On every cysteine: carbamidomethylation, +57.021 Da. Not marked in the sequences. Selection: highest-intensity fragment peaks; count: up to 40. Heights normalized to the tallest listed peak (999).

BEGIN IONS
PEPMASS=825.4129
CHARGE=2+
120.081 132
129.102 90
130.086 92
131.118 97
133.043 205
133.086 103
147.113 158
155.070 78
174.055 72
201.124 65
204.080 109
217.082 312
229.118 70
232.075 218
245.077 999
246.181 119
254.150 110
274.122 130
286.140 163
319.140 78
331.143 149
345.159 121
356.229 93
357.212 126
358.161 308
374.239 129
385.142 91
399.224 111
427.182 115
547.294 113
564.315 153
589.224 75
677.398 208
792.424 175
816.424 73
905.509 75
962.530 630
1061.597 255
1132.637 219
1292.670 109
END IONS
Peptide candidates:
  DELCAVGLDLW[+3.9949]QVK (0.90)
PTMs: oxidation to kynurenine on W11; Molecular formula: C72H116N18O24S; Theoretical neutral mass: 1648.8131 Da; Intensity explained: 85%; Backbone bonds with an ion: 12 of 13; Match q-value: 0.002; Taxon: Spodoptera frugiperda; Measured neutral mass: 1648.811 Da; Residues the ladder does not order: D1-E2
Peak identities:
  245.077 b(2)
  962.530 y(8)
  217.082 a(2)
  358.161 b(3)
  1061.597 y(9)
  1132.637 y(10)
  232.075 CA internal
  677.398 y(5)
  133.043 Imm-C(cam)
  792.424 y(6)
  286.140 GLD internal
  147.113 y(1)
  564.315 y(4)
  331.143 CAV internal
  274.122 LC internal
  374.239 y(3)
  357.212 y(3)-NH3
  345.159 LCA internal
  246.181 y(2)
  399.224 GLDL internal
  1292.670 y(11)
  204.080 CA-CO internal
  356.229 y(3)-H2O
  130.086 y(1)-NH3
  129.102 y(1)-H2O
  319.140 W[+3.9949]Q internal
  589.224 b(5)
  905.509 y(7)
  229.118 LD internal
  201.124 LD-CO internal

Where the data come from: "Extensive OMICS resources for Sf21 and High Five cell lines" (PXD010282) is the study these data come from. Species listed for the study: Spodoptera frugiperda and Trichoplusia ni. Sample details: strain: Sf21; material: cells; extract: tryptic peptides, high pH reversed-phase prefractionated; method: MaxQuant Andromeda peak list, HCD FTMS. Digestion: trypsin. Fragment peaks have been charge-reduced to 1+ wherever their charge could be determined.